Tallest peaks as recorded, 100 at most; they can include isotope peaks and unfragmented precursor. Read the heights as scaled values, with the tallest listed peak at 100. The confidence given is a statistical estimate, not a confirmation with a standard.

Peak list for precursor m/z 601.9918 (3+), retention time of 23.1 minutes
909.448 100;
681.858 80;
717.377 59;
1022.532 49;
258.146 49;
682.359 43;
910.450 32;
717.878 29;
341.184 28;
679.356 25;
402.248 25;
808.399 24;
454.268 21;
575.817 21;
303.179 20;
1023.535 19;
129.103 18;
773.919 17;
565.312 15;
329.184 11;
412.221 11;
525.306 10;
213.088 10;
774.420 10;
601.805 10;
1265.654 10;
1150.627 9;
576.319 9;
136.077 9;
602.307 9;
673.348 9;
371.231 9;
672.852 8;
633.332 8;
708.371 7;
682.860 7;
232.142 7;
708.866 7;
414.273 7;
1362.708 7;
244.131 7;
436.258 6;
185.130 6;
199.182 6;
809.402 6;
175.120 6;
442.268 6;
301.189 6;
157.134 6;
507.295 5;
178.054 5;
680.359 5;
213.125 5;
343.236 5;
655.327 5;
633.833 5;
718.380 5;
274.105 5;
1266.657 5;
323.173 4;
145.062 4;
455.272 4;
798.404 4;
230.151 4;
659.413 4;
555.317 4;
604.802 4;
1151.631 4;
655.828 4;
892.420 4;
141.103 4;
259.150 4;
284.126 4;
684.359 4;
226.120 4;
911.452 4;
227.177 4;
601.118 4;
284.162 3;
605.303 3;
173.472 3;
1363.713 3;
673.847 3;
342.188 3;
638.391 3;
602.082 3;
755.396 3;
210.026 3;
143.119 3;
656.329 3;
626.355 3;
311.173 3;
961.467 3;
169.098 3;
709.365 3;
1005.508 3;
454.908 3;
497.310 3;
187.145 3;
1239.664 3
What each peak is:
y1+ 175.120
y2+ 232.142
y3+ 303.179
y4+ 402.248
y5+ 565.312
y6+ 679.356
y7+ 808.399
y8+ 909.448
y9+ 1022.532
y10+ 1150.627
y10++ 575.817
y11+ 1265.654
y11++ 633.332
y12+ 1362.708
y12++ 681.858
y13++ 717.377
y14++ 773.919
b2+ 145.062
b3+ 258.146
b4+ 371.231
b5+ 442.268
b12+ 1239.664
y8-NH3+ 892.420
y9-NH3+ 1005.508
y12-H2O++ 672.852
y12-NH3++ 673.348
y13-H2O++ 708.371
a3+ 230.151
a4+ 343.236
a5+ 414.273
int(AP-CO) 141.103
int(IA-CO) 157.134
int(AP) 169.098
int(IA) 185.130
int(II-CO) 199.182
int(PD) 213.088
int(II) 227.177
int(DK) 244.131
int(APD) 284.126
int(PDK) 341.184
int(APDK) 412.221
int(PDKI) 454.268
int(PDKIT) 555.317
int(PDKITE) 684.359
imm. Y 136.077
b3+ iso1 259.150
int(PDK) iso1 342.188
int(PDKI) iso1 455.272
y10++ iso1 576.319
y11++ iso1 633.833
y12-NH3++ iso1 673.847
y6+ iso1 680.359
y12++ iso1 682.359
y12++ iso2 682.860
y13++ iso1 717.878
y13++ iso2 718.380
y14++ iso1 774.420
y7+ iso1 809.402
y8+ iso1 910.450
y8+ iso2 911.452
y9+ iso1 1023.535
y10+ iso1 1151.631
y11+ iso1 1266.657
y12+ iso1 1363.713
Candidate: SGIIAPDKITENYVAGR (99%)
Chemical formula: C79H130N22O26
Mass error: +0.5 ppm
Source protein: 3-isopropylmalate dehydratase large subunit (leuC, Q1Q122)
Species: Kuenenia stuttgartiensis
Order not shown by the fragments: S1-G2

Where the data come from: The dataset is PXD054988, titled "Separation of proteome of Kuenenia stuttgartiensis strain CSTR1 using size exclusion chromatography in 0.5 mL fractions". The sample was taken from Candidatus Kuenenia stuttgartensis. The sample: run type: fraction series; strain: CSTR1; material: cell extract; extract: size exclusion fraction F18 (0.5 mL); fraction: F18. Enzymatic digestion was performed using trypsin. Recorded with HCD fragmentation (instrument: Orbitrap Fusion).